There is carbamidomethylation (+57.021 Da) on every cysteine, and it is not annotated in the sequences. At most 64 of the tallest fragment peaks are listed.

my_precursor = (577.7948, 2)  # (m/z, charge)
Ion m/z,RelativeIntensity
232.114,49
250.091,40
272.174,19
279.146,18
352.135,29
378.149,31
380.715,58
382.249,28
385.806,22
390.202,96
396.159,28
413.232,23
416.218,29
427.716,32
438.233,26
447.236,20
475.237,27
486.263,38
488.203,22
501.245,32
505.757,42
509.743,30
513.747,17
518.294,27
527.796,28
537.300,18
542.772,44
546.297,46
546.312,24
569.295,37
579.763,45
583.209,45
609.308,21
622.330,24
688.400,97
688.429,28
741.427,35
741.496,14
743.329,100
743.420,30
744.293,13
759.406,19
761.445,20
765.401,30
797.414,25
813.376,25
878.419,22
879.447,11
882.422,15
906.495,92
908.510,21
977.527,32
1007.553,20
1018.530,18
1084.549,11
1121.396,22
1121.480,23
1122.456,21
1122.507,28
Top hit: M(+15.99)TFAGIKNEK
Estimated confidence: confident
Could also be: none found
Chemical formula: C50H83N13O16S
Calculated monoisotopic mass: 1153.5801 Da
Mass error: -4.4 ppm
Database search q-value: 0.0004
From protein: Cytochrome c (CCNA_01268, A0A0H3C7Q4)
Protein positions: 139-148
Taxon: Caulobacter vibrioides
Measured neutral mass: 1153.575 Da
Order taken from the database: G5-I6, E9-K10
Peaks accounted for: b3-H2O (378.149); y3 (390.202); b3 (396.159); y4 (518.294); y6 (688.400); y7-H2O (741.427); b7 (765.401); b8 (879.447); y8 (906.495); y9 (1007.553)

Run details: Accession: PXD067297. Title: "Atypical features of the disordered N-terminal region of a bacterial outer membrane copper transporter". Source species: Caulobacter vibrioides NA1000. Proteolysis: trypsin. The instrument used was timsTOF Pro.